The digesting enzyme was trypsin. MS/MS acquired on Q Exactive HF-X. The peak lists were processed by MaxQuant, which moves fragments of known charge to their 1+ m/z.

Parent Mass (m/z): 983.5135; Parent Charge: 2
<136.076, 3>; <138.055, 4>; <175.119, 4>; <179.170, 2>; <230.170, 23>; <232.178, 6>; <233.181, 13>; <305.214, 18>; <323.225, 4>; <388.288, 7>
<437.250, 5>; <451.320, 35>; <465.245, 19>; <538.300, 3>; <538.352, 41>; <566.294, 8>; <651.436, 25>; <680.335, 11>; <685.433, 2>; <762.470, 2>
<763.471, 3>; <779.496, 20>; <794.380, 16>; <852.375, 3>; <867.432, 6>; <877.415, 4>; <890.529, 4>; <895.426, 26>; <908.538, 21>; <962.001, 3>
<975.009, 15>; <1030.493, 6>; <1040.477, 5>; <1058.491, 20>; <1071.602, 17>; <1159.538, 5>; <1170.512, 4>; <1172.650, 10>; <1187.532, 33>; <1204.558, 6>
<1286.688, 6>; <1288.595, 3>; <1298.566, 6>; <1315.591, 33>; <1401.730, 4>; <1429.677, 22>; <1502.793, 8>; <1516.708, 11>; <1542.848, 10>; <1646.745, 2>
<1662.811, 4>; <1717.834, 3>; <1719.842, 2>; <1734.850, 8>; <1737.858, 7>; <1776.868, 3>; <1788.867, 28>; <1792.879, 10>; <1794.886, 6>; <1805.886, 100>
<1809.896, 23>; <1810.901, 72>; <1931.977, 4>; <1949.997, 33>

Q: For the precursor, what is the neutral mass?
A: Mass (neutral) 1965.012 Da, computed as (m/z − 1.00728) × 2.

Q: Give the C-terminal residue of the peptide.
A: Residue: lysine (K).

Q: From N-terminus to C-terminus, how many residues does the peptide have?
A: It contains 11 residues.

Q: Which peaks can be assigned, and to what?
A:
136.076 → immonium Y
305.214 → cleaved tag
437.250 → a1
451.320 → y1
465.245 → b1
538.300 → a2
538.352 → y2
566.294 → b2
651.436 → y3
680.335 → b3
762.470 → y4-NH3
779.496 → y4
794.380 → b4
867.432 → a5
877.415 → b5-H2O
890.529 → y5-H2O
895.426 → b5
908.538 → y5
975.009 → parent-NH3++
1030.493 → a6
1040.477 → b6-H2O
1058.491 → b6
1071.602 → y6
1159.538 → a7
1170.512 → b7-NH3
1172.650 → y7
1187.532 → b7
1286.688 → y8
1298.566 → b8-NH3
1315.591 → b8

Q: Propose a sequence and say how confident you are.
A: [TMTpro]-C[Carbamidomethyl]TNNTYEQLSK[TMTpro]
Estimated probability: 0.99
Other possibilities: none

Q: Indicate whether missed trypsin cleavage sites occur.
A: No site was missed.

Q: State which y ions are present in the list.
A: y1, y2, y3, y4, y5, y6, y7 and y8.

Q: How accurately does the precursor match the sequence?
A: The expected m/z is 983.5134, making the error +0.1 ppm.